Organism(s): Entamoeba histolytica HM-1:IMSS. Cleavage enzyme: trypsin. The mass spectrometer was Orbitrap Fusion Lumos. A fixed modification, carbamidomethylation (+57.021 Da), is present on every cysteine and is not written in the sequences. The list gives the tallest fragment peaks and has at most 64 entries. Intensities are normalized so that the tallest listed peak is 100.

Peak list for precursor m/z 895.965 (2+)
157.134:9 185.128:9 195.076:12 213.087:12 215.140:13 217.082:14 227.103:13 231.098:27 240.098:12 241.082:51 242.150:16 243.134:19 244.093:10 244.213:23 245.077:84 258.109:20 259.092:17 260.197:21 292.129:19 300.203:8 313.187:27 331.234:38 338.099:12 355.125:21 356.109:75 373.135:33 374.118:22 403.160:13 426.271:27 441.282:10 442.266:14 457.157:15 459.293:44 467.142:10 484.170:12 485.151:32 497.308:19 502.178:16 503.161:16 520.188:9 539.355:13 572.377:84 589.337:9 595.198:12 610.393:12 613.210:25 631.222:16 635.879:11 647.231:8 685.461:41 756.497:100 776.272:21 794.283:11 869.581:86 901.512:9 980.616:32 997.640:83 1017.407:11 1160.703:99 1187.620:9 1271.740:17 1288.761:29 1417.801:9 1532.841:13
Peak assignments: 260.197 y2+ +IK; 331.234 y3+ +A; 459.293 y4+ +Q; 572.377 y5+ +L; 685.461 y6+ +I; 756.497 y7+ +A; 869.581 y8+ +L; 997.640 y9+ +Q; 1160.703 y10+ +Y; 1288.761 y11+ +Q; 1417.801 y12+ +E; 1532.841 y13+ +D; 259.092 b2+ +EE; 374.118 b3+ +D; 503.161 b4+ +E; 631.222 b5+ +Q; 794.283 b6+ +Y; 441.282 y4-H2O+; 442.266 y4-NH3+; 980.616 y9-NH3+; 1271.740 y11-NH3+; 241.082 b2-H2O+; 356.109 b3-H2O+; 485.151 b4-H2O+; 613.210 b5-H2O+; 776.272 b6-H2O+; 1017.407 b8-H2O+; 231.098 a2+; 157.134 internal LA-CO; 185.128 internal LA; 217.082 internal ED-CO; 240.098 internal EQ-H2O; 242.150 internal QL; 245.077 internal ED; 258.109 internal EQ; 292.129 internal QY; 313.187 internal QLA; 355.125 internal DEQ-H2O; 373.135 internal DEQ; 426.271 internal QLAI; 502.178 internal EDEQ
Possible identities:
1. EEDEQYQLAILQAIK: 99%
Chemical formula: C79H127N19O28; Calculated mass: 1789.9098 Da; Explained intensity: 83%; Backbone bonds with an ion: 12 of 14; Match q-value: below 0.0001; Source protein: Coatomer subunit beta (EHI_027720, A0A8U0WPC9); Residues: 357-371; Observed mass: 1789.915 Da